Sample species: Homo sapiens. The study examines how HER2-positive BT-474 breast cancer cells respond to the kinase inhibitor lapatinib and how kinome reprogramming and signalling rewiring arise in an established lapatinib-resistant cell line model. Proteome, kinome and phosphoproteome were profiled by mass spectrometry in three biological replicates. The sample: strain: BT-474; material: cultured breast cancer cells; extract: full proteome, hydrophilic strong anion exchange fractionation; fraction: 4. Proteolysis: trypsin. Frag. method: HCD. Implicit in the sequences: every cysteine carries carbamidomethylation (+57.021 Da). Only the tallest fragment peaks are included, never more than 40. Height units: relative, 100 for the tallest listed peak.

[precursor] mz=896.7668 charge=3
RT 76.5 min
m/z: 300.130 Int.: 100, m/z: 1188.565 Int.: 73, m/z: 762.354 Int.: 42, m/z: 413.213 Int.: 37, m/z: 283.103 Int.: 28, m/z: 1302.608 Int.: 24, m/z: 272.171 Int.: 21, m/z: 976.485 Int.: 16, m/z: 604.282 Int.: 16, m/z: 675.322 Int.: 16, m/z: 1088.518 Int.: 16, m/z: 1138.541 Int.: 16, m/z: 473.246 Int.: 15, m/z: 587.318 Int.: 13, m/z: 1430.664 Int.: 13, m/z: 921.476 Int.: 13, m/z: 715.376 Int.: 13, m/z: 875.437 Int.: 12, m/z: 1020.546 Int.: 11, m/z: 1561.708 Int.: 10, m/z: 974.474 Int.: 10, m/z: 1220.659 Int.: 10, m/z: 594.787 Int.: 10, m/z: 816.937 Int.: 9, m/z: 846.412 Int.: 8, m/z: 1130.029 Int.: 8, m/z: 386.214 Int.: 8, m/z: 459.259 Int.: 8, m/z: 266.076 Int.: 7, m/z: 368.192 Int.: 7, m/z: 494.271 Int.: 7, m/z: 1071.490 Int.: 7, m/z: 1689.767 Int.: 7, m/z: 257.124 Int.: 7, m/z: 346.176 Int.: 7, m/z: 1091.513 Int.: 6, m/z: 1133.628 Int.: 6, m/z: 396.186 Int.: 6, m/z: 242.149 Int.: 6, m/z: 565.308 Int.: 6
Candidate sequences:
- (carb)-QQLPTFLQQMQNPDTLSAMSNPR	firm, 99%
Precursor mass error: -0.4 ppm | Matched intensity: 82% | Taxon: Homo sapiens
Peaks accounted for: 300.130 b(2), 1188.565 y(11), 762.354 y(7), 413.213 b(3), 283.103 b(2)-NH3, 1302.608 y(12), 272.171 y(2), 976.485 y(9), 604.282 y(5), 675.322 y(6), 1138.541 y(20)²⁺, 473.246 y(4), 587.318 int. PTFLQ, 1430.664 y(13), 715.376 int. PTFLQQ, 875.437 y(8), 1561.708 y(14), 594.787 y(11)²⁺, 1130.029 y(20)-NH3²⁺, 386.214 y(3), 459.259 int. LPTF, 1689.767 y(15), 257.124 int. QQ, 346.176 int. PTF, 1091.513 y(10), 396.186 b(3)-NH3, 242.149 int. QL